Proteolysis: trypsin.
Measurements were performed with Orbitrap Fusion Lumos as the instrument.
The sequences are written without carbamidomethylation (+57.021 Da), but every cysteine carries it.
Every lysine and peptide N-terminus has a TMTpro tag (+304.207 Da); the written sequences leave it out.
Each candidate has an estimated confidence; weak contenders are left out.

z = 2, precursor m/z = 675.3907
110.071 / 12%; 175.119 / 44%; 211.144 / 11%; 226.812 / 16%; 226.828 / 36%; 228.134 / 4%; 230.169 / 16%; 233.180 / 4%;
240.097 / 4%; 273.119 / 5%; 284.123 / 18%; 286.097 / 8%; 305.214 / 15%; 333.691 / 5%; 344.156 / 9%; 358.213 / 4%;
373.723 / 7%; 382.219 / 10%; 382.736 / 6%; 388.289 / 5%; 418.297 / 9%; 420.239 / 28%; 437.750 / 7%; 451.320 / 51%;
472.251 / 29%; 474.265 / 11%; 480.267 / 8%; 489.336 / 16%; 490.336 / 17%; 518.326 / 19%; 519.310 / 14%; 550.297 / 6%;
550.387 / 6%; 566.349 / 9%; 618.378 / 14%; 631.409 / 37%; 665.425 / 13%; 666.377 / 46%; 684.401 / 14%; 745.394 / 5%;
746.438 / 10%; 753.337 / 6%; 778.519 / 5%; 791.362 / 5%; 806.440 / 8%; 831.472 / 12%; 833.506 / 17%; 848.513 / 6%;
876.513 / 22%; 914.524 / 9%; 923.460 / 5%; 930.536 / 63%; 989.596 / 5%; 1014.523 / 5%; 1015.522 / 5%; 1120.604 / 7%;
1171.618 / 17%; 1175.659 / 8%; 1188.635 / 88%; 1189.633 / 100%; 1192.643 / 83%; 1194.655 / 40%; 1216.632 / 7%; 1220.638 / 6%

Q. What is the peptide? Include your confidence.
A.
* DVFPIIADR (0.99)

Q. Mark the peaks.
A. y1 = 175.119 | y2-NH3 = 273.119 | intact tag = 305.214 | y3-NH3 = 344.156 | int FPI = 358.213 | b1 = 420.239 | y4 = 474.265 | b2 = 519.310 | b3 = 666.377 | y6 = 684.401 | y7 = 831.472 | a5 = 848.513 | b5 = 876.513 | y8 = 930.536 | b6 = 989.596 | b8 = 1175.659

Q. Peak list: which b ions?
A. b1, b2, b3, b5, b6 and b8.